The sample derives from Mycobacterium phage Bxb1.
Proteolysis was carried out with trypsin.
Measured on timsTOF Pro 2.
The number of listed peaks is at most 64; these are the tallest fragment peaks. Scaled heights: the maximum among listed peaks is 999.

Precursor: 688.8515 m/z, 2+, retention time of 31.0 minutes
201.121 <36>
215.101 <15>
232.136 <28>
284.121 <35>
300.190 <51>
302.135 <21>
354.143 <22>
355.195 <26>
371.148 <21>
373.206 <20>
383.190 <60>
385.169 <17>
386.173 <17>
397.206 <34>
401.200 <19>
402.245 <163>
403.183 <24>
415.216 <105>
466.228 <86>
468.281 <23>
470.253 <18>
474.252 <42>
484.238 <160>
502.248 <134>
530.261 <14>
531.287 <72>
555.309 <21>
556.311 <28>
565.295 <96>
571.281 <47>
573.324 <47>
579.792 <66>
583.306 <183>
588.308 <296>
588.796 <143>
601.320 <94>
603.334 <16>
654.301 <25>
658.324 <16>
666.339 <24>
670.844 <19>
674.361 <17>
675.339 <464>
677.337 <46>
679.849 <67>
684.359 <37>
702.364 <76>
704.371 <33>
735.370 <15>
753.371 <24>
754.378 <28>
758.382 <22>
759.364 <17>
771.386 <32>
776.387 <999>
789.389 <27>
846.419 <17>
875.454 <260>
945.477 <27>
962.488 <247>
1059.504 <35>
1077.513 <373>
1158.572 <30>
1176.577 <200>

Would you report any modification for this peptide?
The answer is no.

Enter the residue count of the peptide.
14 amino acid residues.

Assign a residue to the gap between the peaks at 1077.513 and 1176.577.
The observed gap, 99.064, agrees with the residue mass of valine (V), 99.068.

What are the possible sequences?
{"SIVDSVTSGEGLGR": "confident, 99%"}

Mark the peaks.
ion	m/z
y2	232.14
y4	402.25
y5	531.29
y6	588.31
y7	675.34
y8	776.39
y9	875.45
y10	962.49
y11	1077.51
y12	1176.58
y12++	588.80
b2	201.12
b3	300.19
b4	415.22
b5	502.25
b6	601.32
b7	702.36
b8	789.39
b9	846.42
y6-NH3	571.28
y8-H2O	758.38
y8-NH3	759.36
y11-H2O	1059.50
y11-H2O++	530.26
y12-H2O	1158.57
y12-H2O++	579.79
b4-H2O	397.21
b5-H2O	484.24
b6-H2O	583.31
b7-H2O	684.36
b8-H2O	771.39
a5	474.25
a6	573.32
p-H2O++	679.85
internal VD	215.10
internal VDS-H2O	284.12
internal VDS	302.14
internal VDSV	401.20
internal DSVT	403.18

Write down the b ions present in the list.
b2, b3, b4, b5, b6, b7, b8 and b9.